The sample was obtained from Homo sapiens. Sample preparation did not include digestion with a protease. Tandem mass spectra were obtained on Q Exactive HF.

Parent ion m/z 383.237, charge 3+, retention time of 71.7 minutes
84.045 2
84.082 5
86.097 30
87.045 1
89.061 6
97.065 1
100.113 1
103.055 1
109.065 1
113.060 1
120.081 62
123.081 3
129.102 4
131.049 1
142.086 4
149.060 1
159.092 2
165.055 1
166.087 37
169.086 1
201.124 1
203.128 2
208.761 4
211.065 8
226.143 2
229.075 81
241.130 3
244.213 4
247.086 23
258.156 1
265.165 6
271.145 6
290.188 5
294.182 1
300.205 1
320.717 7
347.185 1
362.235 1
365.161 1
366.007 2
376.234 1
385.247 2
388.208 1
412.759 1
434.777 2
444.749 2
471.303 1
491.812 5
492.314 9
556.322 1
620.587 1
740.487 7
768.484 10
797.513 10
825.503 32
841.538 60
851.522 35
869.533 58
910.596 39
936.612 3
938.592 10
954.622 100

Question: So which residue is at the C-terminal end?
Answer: F, that is, phenylalanine.

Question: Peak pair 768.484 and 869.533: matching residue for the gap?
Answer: For a gap of 101.049, the match is threonine (T), with residue mass 101.048.

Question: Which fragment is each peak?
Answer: y1 +F at 166.087, b2 +TR at 258.156, b5(2+) +ILR at 320.717, b6 +Q at 768.484, b7 +T at 869.533, b8(2+) +L at 491.812, b2-NH3 at 241.130, b6-NH3(2+) at 376.234, b7-H2O at 851.522, a6 at 740.487, a7 at 841.538, immonium Q-NH3 at 84.045, immonium L/I at 86.097, immonium F at 120.081

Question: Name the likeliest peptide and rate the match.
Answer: TRILRQTLF
Match probability: 99%
Lower-ranked matches: none in contention

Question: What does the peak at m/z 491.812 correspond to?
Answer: m/z 491.812 corresponds to b8(2+), i.e. the first 8 residues (TRILRQTL), charge 2+.

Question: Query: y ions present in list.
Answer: y1.

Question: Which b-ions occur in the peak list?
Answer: b2, b5, b6, b7 and b8.